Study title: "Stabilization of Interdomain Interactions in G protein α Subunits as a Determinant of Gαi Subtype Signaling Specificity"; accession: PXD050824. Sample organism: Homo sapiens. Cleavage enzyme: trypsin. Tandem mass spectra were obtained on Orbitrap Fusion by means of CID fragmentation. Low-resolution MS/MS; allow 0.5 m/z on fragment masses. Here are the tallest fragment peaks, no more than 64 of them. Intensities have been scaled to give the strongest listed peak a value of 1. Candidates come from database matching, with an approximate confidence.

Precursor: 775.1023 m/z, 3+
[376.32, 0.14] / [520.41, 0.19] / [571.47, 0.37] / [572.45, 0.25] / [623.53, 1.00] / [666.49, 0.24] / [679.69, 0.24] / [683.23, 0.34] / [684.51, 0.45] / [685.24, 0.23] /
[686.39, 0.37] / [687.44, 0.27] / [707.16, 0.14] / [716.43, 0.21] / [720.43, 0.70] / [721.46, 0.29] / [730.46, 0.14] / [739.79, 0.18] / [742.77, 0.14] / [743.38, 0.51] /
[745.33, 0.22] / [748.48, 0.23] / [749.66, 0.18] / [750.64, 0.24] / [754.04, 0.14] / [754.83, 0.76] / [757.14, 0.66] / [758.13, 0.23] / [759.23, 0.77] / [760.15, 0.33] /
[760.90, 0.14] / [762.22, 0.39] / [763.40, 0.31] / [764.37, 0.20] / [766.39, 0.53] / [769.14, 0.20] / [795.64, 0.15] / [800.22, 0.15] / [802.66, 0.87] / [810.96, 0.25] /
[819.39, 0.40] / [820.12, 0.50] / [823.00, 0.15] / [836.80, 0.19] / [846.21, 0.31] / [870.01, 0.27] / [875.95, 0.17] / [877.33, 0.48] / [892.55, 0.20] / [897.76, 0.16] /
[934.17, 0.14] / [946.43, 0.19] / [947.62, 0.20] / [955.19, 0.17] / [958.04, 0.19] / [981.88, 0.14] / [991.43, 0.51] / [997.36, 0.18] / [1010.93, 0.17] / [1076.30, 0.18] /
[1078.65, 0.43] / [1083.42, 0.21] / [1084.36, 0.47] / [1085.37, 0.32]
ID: (tmt)-ILDDSK(tmt)DSVGDSLSGK(tmt) 99%
Modified residues: a TMT 6/10/11-plex tag on the N-terminus, a TMT 6/10/11-plex tag on K6 and a TMT 6/10/11-plex tag on K16
Molecular formula: C91[13C]12H174N21[15N]3O35
Protein's organism: Homo sapiens
Neutral mass: 2322.285 Da
Residues whose order the peaks leave open: I1-D3, S5-D7, S8-V9, G10-D11, S14-G15
Assignments: 376.32 -> y1; 520.41 -> y3; 720.43 -> y5; 892.55 -> y7; 1078.65 -> y9; 819.39 -> y12 2+; 877.33 -> y13 2+; 571.47 -> b3; 686.39 -> b4; 716.43 -> b9 2+; 802.66 -> b11 2+; 846.21 -> b12 2+; 623.53 -> b7 2+ or y14 3+; 991.43 -> y8 or y15 2+; 769.14 -> prec-H2O 3+; 721.46 -> y5 isotope